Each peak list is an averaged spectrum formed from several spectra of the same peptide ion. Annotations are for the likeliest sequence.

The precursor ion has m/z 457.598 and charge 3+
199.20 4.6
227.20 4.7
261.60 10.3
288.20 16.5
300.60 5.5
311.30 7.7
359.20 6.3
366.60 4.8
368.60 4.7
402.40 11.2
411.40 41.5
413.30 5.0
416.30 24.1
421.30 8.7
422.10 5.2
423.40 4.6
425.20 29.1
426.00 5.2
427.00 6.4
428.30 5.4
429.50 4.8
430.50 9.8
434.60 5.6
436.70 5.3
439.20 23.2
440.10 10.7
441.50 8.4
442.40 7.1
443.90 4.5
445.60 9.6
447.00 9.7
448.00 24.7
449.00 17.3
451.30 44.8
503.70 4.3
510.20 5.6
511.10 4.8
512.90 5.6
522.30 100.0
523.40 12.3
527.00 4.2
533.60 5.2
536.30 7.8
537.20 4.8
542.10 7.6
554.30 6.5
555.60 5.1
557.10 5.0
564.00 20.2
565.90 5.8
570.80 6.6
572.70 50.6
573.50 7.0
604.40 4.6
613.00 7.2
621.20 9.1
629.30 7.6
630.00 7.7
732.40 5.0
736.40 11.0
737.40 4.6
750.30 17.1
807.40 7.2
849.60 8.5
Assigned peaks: y2 (288.20), y3 (451.30), y4 (522.30), y4 2+ (261.60), y10 2+ (572.70), y11 2+ (629.30), b2 (227.20), b4 (421.30), b7 (750.30), b8 (849.60), b8 2+ (425.20), y10-H2O 2+ (564.00), b7-H2O (732.40), b8-H2O 2+ (416.30), a2 (199.20), y4 isotope (523.40)
Peptide: LIGHIDTVAYIR
Match probability: 99%
Chemical formula: C63H103N17O17
Calculated mass: 1369.7718 Da
Matched intensity: 48%
Bonds covered: 7 of 11
From protein: GID complex subunit 7 (gid7, Q9UT85)
Position in protein: 251-262
Protein's organism: Schizosaccharomyces pombe

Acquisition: Species sampled: Schizosaccharomyces pombe. Acquired with CID fragmentation. Fragment masses are of low resolution, good to about 0.5 m/z.